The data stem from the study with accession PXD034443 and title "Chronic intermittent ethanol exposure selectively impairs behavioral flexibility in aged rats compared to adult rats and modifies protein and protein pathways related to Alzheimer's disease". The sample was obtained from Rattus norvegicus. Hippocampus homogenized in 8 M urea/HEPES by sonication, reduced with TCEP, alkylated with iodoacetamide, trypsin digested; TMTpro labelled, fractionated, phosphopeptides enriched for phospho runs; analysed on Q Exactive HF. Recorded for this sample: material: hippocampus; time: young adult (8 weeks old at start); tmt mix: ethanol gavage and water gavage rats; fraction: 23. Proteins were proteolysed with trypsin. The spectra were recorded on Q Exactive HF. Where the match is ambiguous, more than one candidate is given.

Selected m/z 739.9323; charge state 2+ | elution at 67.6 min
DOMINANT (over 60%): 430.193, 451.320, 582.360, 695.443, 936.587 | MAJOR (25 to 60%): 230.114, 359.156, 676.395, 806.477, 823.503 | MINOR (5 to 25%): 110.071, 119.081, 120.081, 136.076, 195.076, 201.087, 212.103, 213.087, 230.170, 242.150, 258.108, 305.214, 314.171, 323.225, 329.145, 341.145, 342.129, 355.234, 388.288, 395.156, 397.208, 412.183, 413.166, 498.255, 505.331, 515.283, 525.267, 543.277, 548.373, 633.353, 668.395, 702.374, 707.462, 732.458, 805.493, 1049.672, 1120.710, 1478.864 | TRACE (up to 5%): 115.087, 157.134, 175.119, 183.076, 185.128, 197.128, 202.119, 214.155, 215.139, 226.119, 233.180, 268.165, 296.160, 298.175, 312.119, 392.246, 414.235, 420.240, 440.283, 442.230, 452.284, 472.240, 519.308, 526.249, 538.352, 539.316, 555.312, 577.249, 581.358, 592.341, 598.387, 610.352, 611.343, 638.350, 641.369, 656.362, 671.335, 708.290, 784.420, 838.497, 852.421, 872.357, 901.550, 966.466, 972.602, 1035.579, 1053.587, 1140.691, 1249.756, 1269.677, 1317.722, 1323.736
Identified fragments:
157.13	AI-CO internal
183.08	EA-H2O internal
185.13	AI internal
201.09	EA internal
202.12	a(2)
212.10	b(2)-H2O
213.09	b(2)-NH3
214.16	IQ-CO internal
230.11	b(2)
242.15	IQ internal
258.11	QE internal
296.16	EAI-H2O internal
305.21	intact tag
314.17	EAI internal
329.15	QEA internal
341.15	b(3)-H2O
342.13	b(3)-NH3
355.23	IIQ internal
359.16	b(3)
412.18	b(4)-H2O
413.17	b(4)-NH3
430.19	b(4)
442.23	QEAI internal
451.32	y(1)
515.28	a(5)
525.27	b(5)-H2O
526.25	b(5)-NH3
543.28	b(5)
582.36	y(2)
638.35	b(6)-H2O
656.36	b(6)
695.44	y(3)
784.42	b(7)
805.49	y(4)-H2O
806.48	y(4)-NH3
823.50	y(4)
936.59	y(5)
1049.67	y(6)
1120.71	y(7)
1249.76	y(8)
1478.86	precursor
Proposed peptides:
* TQEAIIQIMK[+304.2071], near certain
Modifications: a TMTpro tag on K10; Theoretical neutral mass: 1477.8499 Da; Intensity explained: 70%; Protein: Cullin-5 (Cul5, Q9JJ31); Protein positions: 715-724; Taxon: Rattus norvegicus; Precursor neutral mass: 1477.850 Da